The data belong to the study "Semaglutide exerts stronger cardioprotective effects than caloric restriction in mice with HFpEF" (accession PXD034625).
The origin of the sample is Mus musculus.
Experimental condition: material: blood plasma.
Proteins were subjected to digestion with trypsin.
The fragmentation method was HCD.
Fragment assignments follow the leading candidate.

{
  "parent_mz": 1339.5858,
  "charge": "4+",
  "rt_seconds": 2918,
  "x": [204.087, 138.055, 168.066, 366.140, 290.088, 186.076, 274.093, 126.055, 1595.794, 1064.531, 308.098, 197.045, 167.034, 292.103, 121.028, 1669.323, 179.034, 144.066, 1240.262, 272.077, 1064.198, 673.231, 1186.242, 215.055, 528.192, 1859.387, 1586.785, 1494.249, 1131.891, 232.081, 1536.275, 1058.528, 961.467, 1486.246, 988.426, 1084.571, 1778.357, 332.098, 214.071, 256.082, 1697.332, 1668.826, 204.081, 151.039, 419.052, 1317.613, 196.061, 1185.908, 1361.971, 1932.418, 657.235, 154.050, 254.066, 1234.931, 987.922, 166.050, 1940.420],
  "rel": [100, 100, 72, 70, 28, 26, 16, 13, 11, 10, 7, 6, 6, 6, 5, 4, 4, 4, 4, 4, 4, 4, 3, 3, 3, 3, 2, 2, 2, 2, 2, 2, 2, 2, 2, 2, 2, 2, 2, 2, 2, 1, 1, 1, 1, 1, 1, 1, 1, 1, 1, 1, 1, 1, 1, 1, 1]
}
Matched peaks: no assignments
Match: unassigned
Precursor neutral mass: 5354.314 Da